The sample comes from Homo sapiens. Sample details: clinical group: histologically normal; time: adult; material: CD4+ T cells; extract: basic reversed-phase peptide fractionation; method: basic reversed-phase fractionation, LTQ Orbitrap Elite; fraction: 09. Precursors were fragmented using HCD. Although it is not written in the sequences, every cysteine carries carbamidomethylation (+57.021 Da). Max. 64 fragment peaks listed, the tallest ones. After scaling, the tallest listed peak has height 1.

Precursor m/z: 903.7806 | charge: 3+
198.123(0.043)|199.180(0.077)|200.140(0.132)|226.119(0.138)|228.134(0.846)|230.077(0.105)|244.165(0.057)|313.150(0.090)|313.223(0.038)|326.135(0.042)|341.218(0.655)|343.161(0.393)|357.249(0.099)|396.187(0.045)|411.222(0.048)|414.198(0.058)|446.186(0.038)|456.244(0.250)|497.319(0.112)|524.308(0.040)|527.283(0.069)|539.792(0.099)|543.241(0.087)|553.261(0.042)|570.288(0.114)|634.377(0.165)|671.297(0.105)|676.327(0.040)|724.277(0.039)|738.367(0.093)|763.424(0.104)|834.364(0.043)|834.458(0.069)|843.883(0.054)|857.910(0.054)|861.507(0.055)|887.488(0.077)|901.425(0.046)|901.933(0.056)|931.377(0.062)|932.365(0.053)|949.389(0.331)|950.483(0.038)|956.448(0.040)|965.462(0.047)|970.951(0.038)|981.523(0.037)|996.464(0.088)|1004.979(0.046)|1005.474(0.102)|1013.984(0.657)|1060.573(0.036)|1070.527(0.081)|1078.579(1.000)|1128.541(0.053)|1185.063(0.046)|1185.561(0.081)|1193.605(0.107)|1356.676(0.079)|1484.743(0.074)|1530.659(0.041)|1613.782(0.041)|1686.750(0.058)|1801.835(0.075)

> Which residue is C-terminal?
K, lysine.

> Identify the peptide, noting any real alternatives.
[Carbamyl]-ALLNDIPQSTEQYDPFAEHRPPK
Estimated confidence: confident

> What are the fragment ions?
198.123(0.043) internal PQ-CO|199.180(0.077) none|200.140(0.132) a2|226.119(0.138) internal PQ|228.134(0.846) b2|230.077(0.105) internal ND|244.165(0.057) y2|313.150(0.090) internal PQS|313.223(0.038) a3|326.135(0.042) none|341.218(0.655) b3|343.161(0.393) internal LND|357.249(0.099) none|396.187(0.045) none|411.222(0.048) none|414.198(0.058) internal PQST|446.186(0.038) internal QSTE|456.244(0.250) internal LLND|497.319(0.112) y4|524.308(0.040) none|527.283(0.069) none|539.792(0.099) y9 2+|543.241(0.087) internal PQSTE|553.261(0.042) b5-NH3|570.288(0.114) b5|634.377(0.165) y5|671.297(0.105) internal PQSTEQ|676.327(0.040) none|724.277(0.039) none|738.367(0.093) internal PFAEHR|763.424(0.104) y6|834.364(0.043) none|834.458(0.069) y7|843.883(0.054) none|857.910(0.054) y14 2+|861.507(0.055) none|887.488(0.077) none|901.425(0.046) y15 2+|901.933(0.056) y15 2+ isotope|931.377(0.062) none|932.365(0.053) none|949.389(0.331) none|950.483(0.038) none|956.448(0.040) y16-H2O 2+|965.462(0.047) y16 2+|970.951(0.038) none|981.523(0.037) y8|996.464(0.088) none|1004.979(0.046) y17-H2O 2+|1005.474(0.102) y17-NH3 2+|1013.984(0.657) y17 2+|1060.573(0.036) y9-H2O|1070.527(0.081) y18 2+|1078.579(1.000) y9|1128.541(0.053) none|1185.063(0.046) b20 2+|1185.561(0.081) b20 2+ isotope|1193.605(0.107) y10|1356.676(0.079) y11|1484.743(0.074) y12|1530.659(0.041) none|1613.782(0.041) y13|1686.750(0.058) none|1801.835(0.075) y15

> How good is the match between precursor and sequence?
theoretical_mz=903.7804; error=+0.2 ppm.